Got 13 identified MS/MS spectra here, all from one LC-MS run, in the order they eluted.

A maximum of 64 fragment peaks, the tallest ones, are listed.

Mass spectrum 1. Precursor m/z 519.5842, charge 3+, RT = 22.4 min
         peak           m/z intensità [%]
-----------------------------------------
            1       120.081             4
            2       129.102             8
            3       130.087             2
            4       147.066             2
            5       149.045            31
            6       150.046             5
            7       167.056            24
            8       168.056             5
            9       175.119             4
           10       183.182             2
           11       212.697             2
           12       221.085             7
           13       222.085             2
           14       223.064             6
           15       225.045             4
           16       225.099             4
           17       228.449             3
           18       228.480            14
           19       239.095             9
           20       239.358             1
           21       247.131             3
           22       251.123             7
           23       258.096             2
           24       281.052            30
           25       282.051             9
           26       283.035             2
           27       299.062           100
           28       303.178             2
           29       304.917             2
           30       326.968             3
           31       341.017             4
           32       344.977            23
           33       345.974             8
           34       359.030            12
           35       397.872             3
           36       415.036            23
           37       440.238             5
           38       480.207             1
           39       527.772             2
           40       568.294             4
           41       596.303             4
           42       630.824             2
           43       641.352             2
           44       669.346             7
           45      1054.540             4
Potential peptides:
* MFSHGSQLTQHQR: 0.90
Precursor mass error: -0.4 ppm
Intensity explained: 12%
Residues the ladder does not order: M1-S3, G5-L8
Fragment annotation:
  120.081 imm(F)
  175.119 y1
  251.123 a2
  303.178 y2
  397.872 y10³⁺
  440.238 y3
  527.772 y9²⁺
  568.294 y4
  596.303 y10²⁺
  669.346 y5
  1054.540 y9

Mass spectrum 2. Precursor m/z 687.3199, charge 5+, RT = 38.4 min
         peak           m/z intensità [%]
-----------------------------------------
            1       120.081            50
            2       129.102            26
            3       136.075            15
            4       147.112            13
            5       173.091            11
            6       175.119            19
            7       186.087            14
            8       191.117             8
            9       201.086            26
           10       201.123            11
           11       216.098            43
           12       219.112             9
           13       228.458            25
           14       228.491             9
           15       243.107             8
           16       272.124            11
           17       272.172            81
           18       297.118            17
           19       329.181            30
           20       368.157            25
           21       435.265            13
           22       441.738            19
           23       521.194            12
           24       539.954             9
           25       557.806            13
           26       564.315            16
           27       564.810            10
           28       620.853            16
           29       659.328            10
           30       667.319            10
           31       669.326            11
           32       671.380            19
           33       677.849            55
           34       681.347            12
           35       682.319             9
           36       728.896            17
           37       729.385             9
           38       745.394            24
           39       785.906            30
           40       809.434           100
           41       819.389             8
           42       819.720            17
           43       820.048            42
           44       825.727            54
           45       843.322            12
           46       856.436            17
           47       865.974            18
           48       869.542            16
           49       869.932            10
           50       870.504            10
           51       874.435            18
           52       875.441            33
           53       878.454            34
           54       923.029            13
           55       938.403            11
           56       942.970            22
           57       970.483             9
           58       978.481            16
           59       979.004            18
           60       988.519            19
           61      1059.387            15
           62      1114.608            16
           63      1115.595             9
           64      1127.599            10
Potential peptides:
* DSSHNSTNSEFAAEAEGQNDTIEEPNKVQKR: 0.90
Precursor mass error: +4.9 ppm
Intensity explained: 26%
Residues the ladder does not order: D1-N8, S9-E10, F11-E14, G17-Q18, P25-K30
Fragment annotation:
  120.081 imm(F)
  175.119 y1
  272.124 AAE internal
  435.265 y7²⁺
  521.194 b10-H2O²⁺
  564.315 y9²⁺
  620.853 y10²⁺
  671.380 y11²⁺
  728.896 y12²⁺
  785.906 y13²⁺
  843.322 b8
  869.542 y7
  869.932 y15-NH3²⁺
  878.454 y15²⁺
  942.970 y16²⁺
  978.481 y17²⁺
  1059.387 b10
  1127.599 y9

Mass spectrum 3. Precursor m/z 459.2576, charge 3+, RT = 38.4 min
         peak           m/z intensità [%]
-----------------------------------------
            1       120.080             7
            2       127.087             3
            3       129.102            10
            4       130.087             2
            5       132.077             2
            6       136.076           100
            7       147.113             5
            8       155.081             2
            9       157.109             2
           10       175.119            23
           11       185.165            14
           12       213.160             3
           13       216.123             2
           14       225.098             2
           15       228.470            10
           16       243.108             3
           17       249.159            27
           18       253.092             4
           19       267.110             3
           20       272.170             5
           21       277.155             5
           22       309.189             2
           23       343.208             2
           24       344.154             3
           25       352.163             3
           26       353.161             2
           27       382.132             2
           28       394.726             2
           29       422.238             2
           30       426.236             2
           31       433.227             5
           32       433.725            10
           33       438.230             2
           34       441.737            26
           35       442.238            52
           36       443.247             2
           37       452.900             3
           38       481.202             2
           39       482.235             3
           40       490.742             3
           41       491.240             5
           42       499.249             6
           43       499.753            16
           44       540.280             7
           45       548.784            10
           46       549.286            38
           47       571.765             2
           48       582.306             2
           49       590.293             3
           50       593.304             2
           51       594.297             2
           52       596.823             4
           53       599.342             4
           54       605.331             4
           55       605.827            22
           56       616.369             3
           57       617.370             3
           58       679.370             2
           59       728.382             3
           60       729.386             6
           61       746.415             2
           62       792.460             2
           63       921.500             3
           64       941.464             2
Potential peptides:
* LVNQEIEKFQK: 0.90
Precursor mass error: +0.2 ppm
Intensity explained: 11%
Residues the ladder does not order: L1-V2, N3-Q4, E7-K8, F9-Q10
Fragment annotation:
  120.080 imm(F)
  129.102 y1-H2O
  130.087 y1-NH3
  147.113 y1
  185.165 a2
  213.160 b2
  309.189 b3-H2O
  422.238 y3
  438.230 b4-NH3
  582.306 y9²⁺
  679.370 y5
  792.460 y6
  921.500 y7

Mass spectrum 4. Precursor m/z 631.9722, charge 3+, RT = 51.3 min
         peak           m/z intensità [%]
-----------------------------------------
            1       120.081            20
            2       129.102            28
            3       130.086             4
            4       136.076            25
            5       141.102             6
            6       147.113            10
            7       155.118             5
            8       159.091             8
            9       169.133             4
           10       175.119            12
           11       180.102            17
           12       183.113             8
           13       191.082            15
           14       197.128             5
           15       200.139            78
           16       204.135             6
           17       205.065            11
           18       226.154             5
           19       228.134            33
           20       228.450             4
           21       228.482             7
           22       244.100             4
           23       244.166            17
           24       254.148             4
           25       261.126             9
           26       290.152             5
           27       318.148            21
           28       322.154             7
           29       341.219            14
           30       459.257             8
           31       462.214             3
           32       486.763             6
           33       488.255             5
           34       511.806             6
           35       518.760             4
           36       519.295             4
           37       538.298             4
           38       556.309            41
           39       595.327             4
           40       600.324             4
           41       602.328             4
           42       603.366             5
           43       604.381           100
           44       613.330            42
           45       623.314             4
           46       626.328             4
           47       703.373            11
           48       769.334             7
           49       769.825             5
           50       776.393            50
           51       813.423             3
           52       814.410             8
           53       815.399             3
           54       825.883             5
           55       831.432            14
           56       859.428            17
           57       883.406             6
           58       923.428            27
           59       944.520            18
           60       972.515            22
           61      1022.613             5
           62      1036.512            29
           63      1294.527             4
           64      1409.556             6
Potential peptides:
* KDGEMDRNFDTLDLPK: 0.90
Precursor mass error: +0.5 ppm
Intensity explained: 12%
Residues the ladder does not order: D2-D13
Fragment annotation:
  120.081 imm(F)
  129.102 y1-H2O
  130.086 y1-NH3
  147.113 y1
  226.154 y2-H2O
  244.166 y2
  769.334 b13²⁺
  825.883 b14²⁺
  883.406 y15²⁺
Likely co-fragmented peptide: NILM[+15.9949]YGPPGTGK, 2+, precursor 632.32. Ions: y2 204.135, b2 228.134, b3 341.219, y5 459.257, b4 488.255, y6 556.309, y7 613.330, y8 776.393, y9 923.428, y10 1036.512

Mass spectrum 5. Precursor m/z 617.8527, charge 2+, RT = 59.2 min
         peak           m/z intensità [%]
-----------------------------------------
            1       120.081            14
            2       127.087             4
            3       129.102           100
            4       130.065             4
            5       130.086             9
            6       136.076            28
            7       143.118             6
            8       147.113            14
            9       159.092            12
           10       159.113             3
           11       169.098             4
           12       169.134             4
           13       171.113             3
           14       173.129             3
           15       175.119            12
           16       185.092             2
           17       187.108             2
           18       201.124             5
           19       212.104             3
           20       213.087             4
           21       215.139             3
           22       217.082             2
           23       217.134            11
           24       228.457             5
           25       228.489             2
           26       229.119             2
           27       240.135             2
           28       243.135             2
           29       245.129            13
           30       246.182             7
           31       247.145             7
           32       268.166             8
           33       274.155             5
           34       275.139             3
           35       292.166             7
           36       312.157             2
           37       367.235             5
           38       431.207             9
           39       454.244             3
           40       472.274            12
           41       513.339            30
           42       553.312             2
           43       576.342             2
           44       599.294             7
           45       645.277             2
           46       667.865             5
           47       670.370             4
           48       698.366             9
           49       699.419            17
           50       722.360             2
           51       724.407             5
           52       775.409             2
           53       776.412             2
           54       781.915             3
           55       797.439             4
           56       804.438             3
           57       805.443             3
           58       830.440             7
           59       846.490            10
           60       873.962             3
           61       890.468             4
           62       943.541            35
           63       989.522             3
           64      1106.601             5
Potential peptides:
* KYPFWPAVVK: 0.99
Precursor mass error: -0.1 ppm
Intensity explained: 76%
Residues the ladder does not order: P6-A7
Fragment annotation:
  120.081 imm(F)
  129.102 y1-H2O
  130.086 y1-NH3
  136.076 imm(Y)
  143.118 AV-CO internal
  147.113 y1
  159.092 imm(W)
  169.098 PA internal
  171.113 AV internal
  217.134 PF-CO internal
  245.129 PF internal
  246.182 y2
  268.166 PAV internal
  274.155 b2-H2O
  275.139 b2-NH3
  292.166 b2
  367.235 PAVV internal
  431.207 PFW internal
  454.244 WPAV internal
  472.274 y8²⁺
  513.339 y5
  599.294 PFWPA internal
  698.366 PFWPAV internal
  699.419 y6
  722.360 b5
  846.490 y7
  890.468 b7
  943.541 y8
  989.522 b8
  1106.601 y9

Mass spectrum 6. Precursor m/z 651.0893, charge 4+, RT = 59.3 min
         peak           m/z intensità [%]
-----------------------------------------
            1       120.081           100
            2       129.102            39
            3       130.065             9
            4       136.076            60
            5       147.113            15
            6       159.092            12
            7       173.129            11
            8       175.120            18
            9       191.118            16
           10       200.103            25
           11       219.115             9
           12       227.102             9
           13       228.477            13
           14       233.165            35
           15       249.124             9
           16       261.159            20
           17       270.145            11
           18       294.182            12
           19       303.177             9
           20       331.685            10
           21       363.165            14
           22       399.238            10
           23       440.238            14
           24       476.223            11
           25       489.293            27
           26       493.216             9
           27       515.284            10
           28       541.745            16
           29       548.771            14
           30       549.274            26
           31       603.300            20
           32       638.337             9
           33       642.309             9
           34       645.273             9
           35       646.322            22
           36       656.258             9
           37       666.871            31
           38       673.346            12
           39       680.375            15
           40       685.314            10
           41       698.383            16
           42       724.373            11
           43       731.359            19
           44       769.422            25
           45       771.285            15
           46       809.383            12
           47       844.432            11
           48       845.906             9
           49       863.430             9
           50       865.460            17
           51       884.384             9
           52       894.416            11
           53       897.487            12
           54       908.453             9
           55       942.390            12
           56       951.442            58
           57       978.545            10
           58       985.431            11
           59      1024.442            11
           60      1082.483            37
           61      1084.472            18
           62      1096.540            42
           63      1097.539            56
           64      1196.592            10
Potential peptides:
* ERLPTTAQQEDPEKIQVQLCFK: 0.99
Precursor mass error: +0.5 ppm
Intensity explained: 29%
Residues the ladder does not order: E1-L3, P4-T6, Q9-D11, P12-K14, Q16-V17, Q18-C20
Fragment annotation:
  120.081 imm(F)
  129.102 y1-H2O
  147.113 y1
  191.118 b3-H2O²⁺
  294.182 y2
  399.238 b3
  440.238 b8-H2O²⁺
  638.337 y5
  666.871 y11²⁺
  680.375 b6-H2O
  698.383 b6
  769.422 b7
  865.460 y7
  897.487 b8
  908.453 y15-NH3²⁺
  978.545 y8

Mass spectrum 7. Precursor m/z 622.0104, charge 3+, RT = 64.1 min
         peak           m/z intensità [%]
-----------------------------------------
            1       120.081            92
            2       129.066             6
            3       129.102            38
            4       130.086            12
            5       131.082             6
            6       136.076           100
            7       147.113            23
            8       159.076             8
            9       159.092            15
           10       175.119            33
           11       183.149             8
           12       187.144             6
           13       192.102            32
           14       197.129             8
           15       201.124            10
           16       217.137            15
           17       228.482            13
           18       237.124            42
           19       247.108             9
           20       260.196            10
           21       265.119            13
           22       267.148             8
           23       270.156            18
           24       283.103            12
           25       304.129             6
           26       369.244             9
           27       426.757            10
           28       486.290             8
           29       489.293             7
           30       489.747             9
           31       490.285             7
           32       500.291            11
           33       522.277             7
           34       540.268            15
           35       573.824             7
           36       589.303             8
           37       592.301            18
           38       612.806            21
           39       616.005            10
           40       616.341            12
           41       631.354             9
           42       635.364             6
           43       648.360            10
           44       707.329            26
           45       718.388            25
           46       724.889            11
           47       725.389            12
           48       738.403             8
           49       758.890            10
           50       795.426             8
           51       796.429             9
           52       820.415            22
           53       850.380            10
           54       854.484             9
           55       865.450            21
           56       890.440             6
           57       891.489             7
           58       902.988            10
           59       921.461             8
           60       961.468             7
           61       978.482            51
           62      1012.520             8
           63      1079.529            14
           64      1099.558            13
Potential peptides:
* RRPEILSFFSTNLQR: 0.99
Precursor mass error: -1.1 ppm
Intensity explained: 30%
Residues the ladder does not order: R1-E4, T11-N12, L13-Q14
Fragment annotation:
  120.081 imm(F)
  175.119 y1
  270.156 b4²⁺
  426.757 b7²⁺
  500.291 b8²⁺
  522.277 b4-NH3
  573.824 b9²⁺
  616.005 p-H2O³⁺
  616.341 p-NH3³⁺
  631.354 y5
  635.364 b5-NH3
  718.388 y6
  724.889 b12²⁺
  725.389 b12²⁺ M+1
  865.450 y7
  1012.520 y8
  1099.558 y9

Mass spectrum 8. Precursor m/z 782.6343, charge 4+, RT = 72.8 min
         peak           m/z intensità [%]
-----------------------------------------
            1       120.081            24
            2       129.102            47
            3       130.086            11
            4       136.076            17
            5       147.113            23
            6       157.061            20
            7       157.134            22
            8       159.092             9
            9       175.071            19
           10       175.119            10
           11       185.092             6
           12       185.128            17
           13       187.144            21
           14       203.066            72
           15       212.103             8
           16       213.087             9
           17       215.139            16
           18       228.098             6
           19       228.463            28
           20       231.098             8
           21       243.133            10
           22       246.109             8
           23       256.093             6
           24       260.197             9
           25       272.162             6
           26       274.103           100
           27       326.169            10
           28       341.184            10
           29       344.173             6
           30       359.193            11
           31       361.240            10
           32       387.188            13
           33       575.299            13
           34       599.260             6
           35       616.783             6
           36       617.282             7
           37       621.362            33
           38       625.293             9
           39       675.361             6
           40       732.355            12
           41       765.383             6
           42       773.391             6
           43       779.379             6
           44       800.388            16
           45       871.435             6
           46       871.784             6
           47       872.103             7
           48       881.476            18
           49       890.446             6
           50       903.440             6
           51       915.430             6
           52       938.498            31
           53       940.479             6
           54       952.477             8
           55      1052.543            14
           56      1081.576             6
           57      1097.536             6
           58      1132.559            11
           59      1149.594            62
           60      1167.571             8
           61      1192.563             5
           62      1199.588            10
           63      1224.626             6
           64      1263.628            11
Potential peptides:
* SDALETLGFLNHYQM[+15.9949]KNPNGPYPYTLK: 0.99
Precursor mass error: -1.3 ppm
Intensity explained: 75%
Residues the ladder does not order: S1-D2, G8-F9, L10-K16, P21-Y22, P23-Y24
Fragment annotation:
  120.081 imm(F)
  129.102 y1-H2O
  130.086 y1-NH3
  136.076 imm(Y)
  147.113 y1
  157.134 AL-CO internal
  175.071 a2
  185.128 AL internal
  187.144 TL-CO internal
  203.066 b2
  212.103 NP internal
  213.087 ET-H2O internal
  215.139 TL internal
  231.098 ET internal
  243.133 LE internal
  246.109 a3
  256.093 b3-H2O
  260.197 y2
  272.162 TLG internal
  274.103 b3
  359.193 a4
  361.240 y3
  387.188 b4
  575.299 y10²⁺
  599.260 b6-H2O
  617.282 b6
  621.362 y5
  871.435 y22³⁺
  881.476 y7
  938.498 y8
  1052.543 y9
  1097.536 y18²⁺
  1132.559 y10-NH3
  1149.594 y10
  1199.588 y20²⁺
  1263.628 y11

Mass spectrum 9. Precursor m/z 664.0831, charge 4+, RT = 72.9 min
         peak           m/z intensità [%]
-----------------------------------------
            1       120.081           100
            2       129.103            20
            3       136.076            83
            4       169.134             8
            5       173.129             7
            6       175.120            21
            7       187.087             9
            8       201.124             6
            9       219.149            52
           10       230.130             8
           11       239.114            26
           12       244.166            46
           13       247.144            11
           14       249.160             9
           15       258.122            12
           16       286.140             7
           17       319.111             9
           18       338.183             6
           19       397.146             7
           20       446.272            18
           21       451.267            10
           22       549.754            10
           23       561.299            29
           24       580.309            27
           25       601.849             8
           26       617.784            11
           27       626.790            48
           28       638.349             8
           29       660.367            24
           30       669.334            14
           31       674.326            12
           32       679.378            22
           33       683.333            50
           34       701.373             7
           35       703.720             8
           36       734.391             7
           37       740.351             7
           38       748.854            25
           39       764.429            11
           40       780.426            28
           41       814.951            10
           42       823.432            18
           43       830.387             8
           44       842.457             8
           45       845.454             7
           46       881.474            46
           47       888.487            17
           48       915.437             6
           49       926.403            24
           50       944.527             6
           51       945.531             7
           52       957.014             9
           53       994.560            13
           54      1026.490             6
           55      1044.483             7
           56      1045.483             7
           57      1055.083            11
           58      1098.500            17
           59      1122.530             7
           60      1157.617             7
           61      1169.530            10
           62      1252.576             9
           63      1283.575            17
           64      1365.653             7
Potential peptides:
* THTMLGREGDPGIMYLTTVELYR: 0.99
Precursor mass error: -0.3 ppm
Intensity explained: 45%
Residues the ladder does not order: T1-H2, T3-D10, P11-G12
Fragment annotation:
  136.076 imm(Y)
  173.129 TV-CO internal
  175.120 y1
  201.124 TV internal
  239.114 b2
  338.183 y2
  451.267 y3
  549.754 b10²⁺
  580.309 y4
  617.784 b12-H2O²⁺
  626.790 b12²⁺
  674.326 b13-H2O²⁺
  679.378 y5
  683.333 b13²⁺
  701.373 y11²⁺
  748.854 b14²⁺
  780.426 y6
  830.387 b15²⁺
  881.474 y7
  994.560 y8
  1098.500 b10
  1157.617 y9
  1252.576 b12
  1365.653 b13

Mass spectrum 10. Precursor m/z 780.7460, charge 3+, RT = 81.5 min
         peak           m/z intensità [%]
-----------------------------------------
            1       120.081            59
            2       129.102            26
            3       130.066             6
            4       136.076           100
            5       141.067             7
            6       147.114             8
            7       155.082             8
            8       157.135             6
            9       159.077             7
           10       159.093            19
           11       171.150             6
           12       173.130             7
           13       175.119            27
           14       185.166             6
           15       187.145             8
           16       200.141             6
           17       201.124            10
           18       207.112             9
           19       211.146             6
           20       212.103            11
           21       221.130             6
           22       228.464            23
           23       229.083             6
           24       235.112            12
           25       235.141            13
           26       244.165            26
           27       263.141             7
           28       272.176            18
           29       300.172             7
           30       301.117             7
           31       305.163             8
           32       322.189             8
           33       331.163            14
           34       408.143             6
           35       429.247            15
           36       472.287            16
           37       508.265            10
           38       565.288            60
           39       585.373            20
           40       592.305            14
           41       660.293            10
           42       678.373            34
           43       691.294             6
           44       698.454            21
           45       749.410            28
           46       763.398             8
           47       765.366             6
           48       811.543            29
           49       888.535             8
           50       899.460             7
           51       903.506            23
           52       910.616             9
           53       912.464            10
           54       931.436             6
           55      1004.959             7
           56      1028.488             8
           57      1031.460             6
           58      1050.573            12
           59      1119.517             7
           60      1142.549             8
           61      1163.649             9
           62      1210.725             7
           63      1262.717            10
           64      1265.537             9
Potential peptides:
* ESQEKEWNVGDQVLLLSLPR: 0.90
Precursor mass error: +1.7 ppm
Intensity explained: 19%
Residues the ladder does not order: E1-N8, G10-Q12, S17-L18
Fragment annotation:
  159.093 imm(W)
  175.119 y1
  272.176 y2
  472.287 y4
  585.373 y5
  698.454 y6
  811.543 y7
  910.616 y8
  1031.460 b8
  1210.725 y11

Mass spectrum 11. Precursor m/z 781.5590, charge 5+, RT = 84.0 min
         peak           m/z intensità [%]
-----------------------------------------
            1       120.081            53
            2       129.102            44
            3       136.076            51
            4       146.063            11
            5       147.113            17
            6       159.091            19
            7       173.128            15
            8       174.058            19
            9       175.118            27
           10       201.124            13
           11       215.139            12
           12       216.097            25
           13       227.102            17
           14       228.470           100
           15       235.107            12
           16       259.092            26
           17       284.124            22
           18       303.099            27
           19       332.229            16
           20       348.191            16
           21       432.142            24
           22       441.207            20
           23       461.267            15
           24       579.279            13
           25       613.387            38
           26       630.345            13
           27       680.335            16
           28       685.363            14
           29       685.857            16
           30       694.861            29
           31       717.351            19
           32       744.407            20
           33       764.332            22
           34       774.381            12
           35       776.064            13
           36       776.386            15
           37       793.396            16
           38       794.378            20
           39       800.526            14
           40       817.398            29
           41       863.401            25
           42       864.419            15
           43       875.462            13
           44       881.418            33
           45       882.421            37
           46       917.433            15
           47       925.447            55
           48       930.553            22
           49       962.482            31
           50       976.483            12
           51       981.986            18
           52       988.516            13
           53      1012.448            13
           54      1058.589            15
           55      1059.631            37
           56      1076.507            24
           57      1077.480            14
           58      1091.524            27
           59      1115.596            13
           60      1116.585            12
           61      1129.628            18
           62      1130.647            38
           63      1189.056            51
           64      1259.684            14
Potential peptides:
* ALHGEATNSMASDNQPEGMISESLDNLESMMPNKVR: 0.90
Precursor mass error: +1.1 ppm
Intensity explained: 37%
Residues the ladder does not order: A1-A6, A11-Q15, P16-M19, S21-E22, S23-L24, D25-L27, P32-V35
Fragment annotation:
  175.118 y1
  284.124 PEG internal
  441.207 b9²⁺
  579.279 b6
  613.387 y5
  680.335 b7
  717.351 y12²⁺
  744.407 y6
  764.332 b15²⁺
  794.378 b8
  817.398 y14²⁺
  863.401 b9-H2O
  875.462 y7
  881.418 b9
  882.421 b9 M+1
  925.447 y16²⁺
  962.482 y8
  981.986 y17²⁺
  1012.448 b10
  1091.524 y9
  1189.056 y21²⁺

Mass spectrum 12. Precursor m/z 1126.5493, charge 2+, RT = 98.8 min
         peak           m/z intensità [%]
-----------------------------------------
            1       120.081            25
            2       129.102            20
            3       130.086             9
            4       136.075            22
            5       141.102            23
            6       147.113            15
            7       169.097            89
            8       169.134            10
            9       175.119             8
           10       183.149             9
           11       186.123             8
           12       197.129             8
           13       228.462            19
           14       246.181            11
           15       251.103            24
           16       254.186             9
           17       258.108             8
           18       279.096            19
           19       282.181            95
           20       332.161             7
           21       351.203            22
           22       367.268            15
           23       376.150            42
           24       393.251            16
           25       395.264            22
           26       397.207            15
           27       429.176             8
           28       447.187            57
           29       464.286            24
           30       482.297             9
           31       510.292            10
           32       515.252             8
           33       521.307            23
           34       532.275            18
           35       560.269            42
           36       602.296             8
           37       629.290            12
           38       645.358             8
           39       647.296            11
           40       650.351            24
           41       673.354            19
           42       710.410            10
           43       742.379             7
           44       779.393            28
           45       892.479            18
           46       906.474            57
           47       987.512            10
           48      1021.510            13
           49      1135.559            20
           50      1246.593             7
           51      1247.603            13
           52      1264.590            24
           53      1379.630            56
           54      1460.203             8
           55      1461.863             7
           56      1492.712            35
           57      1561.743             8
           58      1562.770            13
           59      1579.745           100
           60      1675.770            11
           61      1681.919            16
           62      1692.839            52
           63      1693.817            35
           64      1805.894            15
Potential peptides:
* DYPALLSLDENELEEQFVK: 0.99
Precursor mass error: -2.5 ppm
Intensity explained: 71%
Residues the ladder does not order: D1-Y2, D9-E10
Fragment annotation:
  120.081 imm(F)
  129.102 y1-H2O
  130.086 y1-NH3
  136.075 imm(Y)
  141.102 PA-CO internal
  147.113 y1
  169.097 PA internal
  246.181 y2
  251.103 a2
  258.108 EQ internal
  279.096 b2
  282.181 PAL internal
  332.161 YPA internal
  376.150 b3
  393.251 y3
  395.264 PALL internal
  429.176 b4-H2O
  447.187 b4
  482.297 PALLS internal
  521.307 y4
  532.275 a5
  560.269 b5
  645.358 a6
  650.351 y5
  673.354 b6
  742.379 b7-H2O
  779.393 y6
  892.479 y7
  987.512 y17²⁺
  1021.510 y8
  1135.559 y9
  1246.593 y10-H2O
  1379.630 y11
  1492.712 y12
  1561.743 y13-H2O
  1579.745 y13
  1692.839 y14

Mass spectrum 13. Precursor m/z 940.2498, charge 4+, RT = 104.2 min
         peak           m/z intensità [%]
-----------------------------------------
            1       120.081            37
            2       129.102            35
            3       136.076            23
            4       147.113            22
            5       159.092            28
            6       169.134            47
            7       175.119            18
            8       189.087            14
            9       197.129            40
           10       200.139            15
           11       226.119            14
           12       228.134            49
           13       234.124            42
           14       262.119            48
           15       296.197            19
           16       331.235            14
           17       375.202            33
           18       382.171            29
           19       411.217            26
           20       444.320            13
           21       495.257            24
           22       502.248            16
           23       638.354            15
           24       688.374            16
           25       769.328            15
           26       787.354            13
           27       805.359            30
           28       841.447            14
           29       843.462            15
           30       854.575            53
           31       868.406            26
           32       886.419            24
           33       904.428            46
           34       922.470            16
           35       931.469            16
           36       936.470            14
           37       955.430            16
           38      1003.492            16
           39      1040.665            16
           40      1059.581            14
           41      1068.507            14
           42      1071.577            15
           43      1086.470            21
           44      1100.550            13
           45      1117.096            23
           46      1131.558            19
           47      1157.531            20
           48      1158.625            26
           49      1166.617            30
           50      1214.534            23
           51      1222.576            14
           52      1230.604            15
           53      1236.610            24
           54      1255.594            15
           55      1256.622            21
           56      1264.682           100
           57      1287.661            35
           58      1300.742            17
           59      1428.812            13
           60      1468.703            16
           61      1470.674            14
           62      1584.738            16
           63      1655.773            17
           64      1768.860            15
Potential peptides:
* STTSGEELVVQVPVVDVQSNNFKEMWPSLLLAIK: 0.90
Precursor mass error: +1.4 ppm
Intensity explained: 42%
Residues the ladder does not order: S1-T2, T3-L8, P13-V14, V17-F22, E24-M25, P27-L30, A32-I33
Fragment annotation:
  120.081 imm(F)
  129.102 y1-H2O
  147.113 y1
  159.092 imm(W)
  189.087 b2
  296.197 VPV internal
  331.235 y3
  444.320 y4
  638.354 PVVDVQ internal
  787.354 b8-H2O
  805.359 b8
  843.462 y22³⁺
  854.575 y8
  886.419 b9-H2O
  904.428 b9
  1003.492 b10
  1040.665 y9
  1059.581 y18²⁺
  1117.096 y19²⁺
  1131.558 b11
  1166.617 y20²⁺
  1230.604 b12
  1264.682 y22²⁺
  1300.742 y11
  1428.812 y12

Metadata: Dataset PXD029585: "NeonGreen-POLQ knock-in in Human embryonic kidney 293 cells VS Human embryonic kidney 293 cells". The biological source of the sample is Homo sapiens. The digesting enzyme was trypsin. Instrument used: Orbitrap Exploris 480. Fragmentation used: HCD.